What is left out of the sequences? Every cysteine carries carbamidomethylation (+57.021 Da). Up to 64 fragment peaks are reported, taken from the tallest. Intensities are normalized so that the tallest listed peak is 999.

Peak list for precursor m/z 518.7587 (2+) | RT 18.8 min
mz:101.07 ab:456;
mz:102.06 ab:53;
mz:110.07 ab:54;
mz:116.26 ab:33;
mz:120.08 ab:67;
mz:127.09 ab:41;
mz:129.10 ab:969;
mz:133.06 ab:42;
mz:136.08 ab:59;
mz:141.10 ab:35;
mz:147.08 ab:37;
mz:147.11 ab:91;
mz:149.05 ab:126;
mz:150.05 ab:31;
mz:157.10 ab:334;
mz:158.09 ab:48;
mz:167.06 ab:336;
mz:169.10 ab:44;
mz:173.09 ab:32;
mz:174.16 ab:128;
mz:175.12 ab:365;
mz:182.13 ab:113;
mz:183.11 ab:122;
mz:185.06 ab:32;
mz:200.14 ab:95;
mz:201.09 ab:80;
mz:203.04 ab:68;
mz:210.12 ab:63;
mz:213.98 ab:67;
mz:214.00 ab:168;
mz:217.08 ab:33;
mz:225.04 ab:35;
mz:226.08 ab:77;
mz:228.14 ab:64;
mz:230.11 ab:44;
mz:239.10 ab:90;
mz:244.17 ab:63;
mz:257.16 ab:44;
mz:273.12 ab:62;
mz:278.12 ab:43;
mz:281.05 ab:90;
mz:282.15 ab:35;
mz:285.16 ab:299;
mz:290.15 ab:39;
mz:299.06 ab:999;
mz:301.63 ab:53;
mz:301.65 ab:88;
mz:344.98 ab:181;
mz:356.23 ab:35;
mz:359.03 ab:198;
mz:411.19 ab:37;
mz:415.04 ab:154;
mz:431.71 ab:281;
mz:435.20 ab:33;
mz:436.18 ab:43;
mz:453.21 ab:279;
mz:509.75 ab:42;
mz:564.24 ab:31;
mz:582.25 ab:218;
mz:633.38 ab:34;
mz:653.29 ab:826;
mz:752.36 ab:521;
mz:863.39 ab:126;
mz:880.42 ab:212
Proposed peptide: GVQVAEYDR - firm, 99%
Calculated monoisotopic mass: 1035.4985 Da; Matched intensity: 58%; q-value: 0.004; Protein: Uncharacterized protein LOC108704227 (LOC108704227, A0A8J0U4U7); Position in protein: 64-72; Taxon: Xenopus laevis
What each peak is:
  101.07 Imm-Q
  102.06 Imm-E
  129.10 a(2)
  136.08 Imm-Y
  157.10 b(2)
  158.09 y(1)-NH3
  173.09 internal AE-CO
  175.12 y(1)
  200.14 internal VQ-CO
  201.09 internal AE
  228.14 internal VQ
  257.16 a(3)
  273.12 y(2)-NH3
  285.16 b(3)
  290.15 y(2)
  431.71 y(7)-H2O^2+
  435.20 y(3)-H2O
  436.18 y(3)-NH3
  453.21 y(3)
  509.75 parent-H2O^2+
  564.24 y(4)-H2O
  582.25 y(4)
  653.29 y(5)
  752.36 y(6)
  863.39 y(7)-NH3
  880.42 y(7)

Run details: organism=Xenopus laevis. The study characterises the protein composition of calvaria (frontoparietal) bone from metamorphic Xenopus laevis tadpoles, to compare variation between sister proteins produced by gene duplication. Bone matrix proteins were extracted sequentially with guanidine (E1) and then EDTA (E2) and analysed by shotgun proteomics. The sample: material: calvaria bone (frontoparietal); time: stage NF60 (metamorphic tadpole). Peptides were produced with trypsin as the protease. The peptide ions were fragmented by HCD; the mass spectrometer was Q Exactive HF-X.